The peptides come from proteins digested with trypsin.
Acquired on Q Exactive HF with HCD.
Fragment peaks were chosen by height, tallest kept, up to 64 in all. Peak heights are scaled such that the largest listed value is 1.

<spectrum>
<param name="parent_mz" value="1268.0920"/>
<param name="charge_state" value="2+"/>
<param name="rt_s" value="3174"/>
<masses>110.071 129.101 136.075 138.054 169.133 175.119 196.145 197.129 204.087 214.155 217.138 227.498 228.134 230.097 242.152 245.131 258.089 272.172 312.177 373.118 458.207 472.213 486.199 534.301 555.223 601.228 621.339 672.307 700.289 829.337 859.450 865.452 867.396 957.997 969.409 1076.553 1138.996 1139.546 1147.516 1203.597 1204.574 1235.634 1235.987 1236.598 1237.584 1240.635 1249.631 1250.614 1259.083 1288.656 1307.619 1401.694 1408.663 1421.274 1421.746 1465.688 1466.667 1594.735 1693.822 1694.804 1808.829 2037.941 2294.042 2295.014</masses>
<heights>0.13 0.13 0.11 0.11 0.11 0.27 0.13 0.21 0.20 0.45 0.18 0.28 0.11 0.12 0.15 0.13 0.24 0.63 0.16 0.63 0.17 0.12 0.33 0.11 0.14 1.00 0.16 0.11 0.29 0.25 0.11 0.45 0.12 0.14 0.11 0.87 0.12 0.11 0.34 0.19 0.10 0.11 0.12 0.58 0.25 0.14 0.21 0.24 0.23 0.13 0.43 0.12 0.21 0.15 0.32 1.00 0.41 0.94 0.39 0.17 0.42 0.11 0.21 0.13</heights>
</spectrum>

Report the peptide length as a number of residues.
A total of 22 residues.

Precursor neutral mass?
2534.169 Da [(m/z − 1.00728) × 2].

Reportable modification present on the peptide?
Yes. Present: carbamidomethylation on C4 and carbamidomethylation on C13.

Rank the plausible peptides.
QIPC[Carbamidomethyl]DLDVEGTAC[Carbamidomethyl]PNPFSYVPR
Confidence: very strong, 99%
Could also be: none in contention

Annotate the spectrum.
y1 (175.119) | y2 (272.172) | y4 (534.301) | y5 (621.339) | y7 (865.452) | y9 (1076.553) | y10 (1236.598) | y11 (1307.619) | y12 (1408.663) | y13 (1465.688) | y14 (1594.735) | y15 (1693.822) | y16 (1808.829) | y20 (2294.042) | y20++ (1147.516) | b2 (242.152) | y20-NH3++ (1138.996) | a2 (214.155) | p-H2O++ (1259.083) | int VP-CO (169.133) | int VP (197.129) | int PC[Carbamidomethyl]-CO (230.097) | int PC[Carbamidomethyl] (258.089) | int PC[Carbamidomethyl]D (373.118) | int IPC[Carbamidomethyl]D (486.199) | int PC[Carbamidomethyl]DLD (601.228) | immonium Y (136.075)